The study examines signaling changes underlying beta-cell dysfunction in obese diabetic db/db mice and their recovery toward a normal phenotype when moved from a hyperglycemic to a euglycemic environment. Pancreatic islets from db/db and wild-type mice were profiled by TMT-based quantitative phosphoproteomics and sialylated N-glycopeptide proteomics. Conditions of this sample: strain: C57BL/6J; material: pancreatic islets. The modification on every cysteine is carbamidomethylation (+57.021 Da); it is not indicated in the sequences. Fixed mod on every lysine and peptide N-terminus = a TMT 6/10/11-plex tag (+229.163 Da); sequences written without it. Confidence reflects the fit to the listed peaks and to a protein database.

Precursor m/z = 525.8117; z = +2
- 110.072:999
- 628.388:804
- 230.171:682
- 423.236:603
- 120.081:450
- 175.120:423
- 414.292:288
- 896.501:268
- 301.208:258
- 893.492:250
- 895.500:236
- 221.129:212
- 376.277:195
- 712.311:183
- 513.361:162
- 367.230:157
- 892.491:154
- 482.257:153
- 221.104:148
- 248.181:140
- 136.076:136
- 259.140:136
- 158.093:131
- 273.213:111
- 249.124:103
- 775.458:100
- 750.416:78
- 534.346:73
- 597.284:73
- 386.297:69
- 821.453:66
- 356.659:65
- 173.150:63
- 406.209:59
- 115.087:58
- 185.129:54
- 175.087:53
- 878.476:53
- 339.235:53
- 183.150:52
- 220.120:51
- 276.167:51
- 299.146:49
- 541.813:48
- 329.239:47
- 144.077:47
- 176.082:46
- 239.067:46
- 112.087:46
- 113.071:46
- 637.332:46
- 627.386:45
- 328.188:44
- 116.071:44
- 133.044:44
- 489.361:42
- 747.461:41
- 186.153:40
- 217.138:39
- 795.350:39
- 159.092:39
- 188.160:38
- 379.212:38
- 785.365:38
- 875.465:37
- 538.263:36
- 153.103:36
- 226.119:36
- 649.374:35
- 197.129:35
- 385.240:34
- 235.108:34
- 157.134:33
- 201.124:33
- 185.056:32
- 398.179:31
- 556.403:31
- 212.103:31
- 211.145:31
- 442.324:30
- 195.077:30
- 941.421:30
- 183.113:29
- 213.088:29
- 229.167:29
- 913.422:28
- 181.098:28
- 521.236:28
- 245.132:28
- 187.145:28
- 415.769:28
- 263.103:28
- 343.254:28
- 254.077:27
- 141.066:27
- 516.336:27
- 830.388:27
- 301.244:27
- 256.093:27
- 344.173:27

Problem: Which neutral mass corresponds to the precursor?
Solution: With 1.00728 as the proton mass, (m/z − 1.00728) × 2 = 1049.609 Da.

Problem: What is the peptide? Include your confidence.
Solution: ALVN(deam)FTR
Probability correct: 99%

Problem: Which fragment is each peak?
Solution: 112.087: immonium R-NH3; 120.081: immonium F; 158.093: y1-NH3+; 175.120: y1+; 230.171: intact tag; 259.140: y2-NH3+; 273.213: a1+; 276.167: y2+; 301.208: b1+; 328.188: LVN(deam) internal; 386.297: a2+; 406.209: y3-NH3+; 414.292: b2+; 423.236: y3+; 513.361: b3+; 521.236: y4-NH3+; 538.263: y4+; 628.388: b4+; 637.332: y5+; 747.461: a5+; 750.416: y6+; 775.458: b5+

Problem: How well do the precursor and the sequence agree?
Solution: Calc. m/z 525.8109, error +1.5 ppm.

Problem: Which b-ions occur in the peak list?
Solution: b1, b2, b3, b4 and b5.

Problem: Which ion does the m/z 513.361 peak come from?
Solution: Identity of m/z 513.361: b3+ - the first 3 residues (ALV), charge 1+.

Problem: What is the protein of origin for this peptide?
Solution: Basement membrane-specific heparan sulfate proteoglycan core protein (Hspg2, Q05793), residues 86 to 92.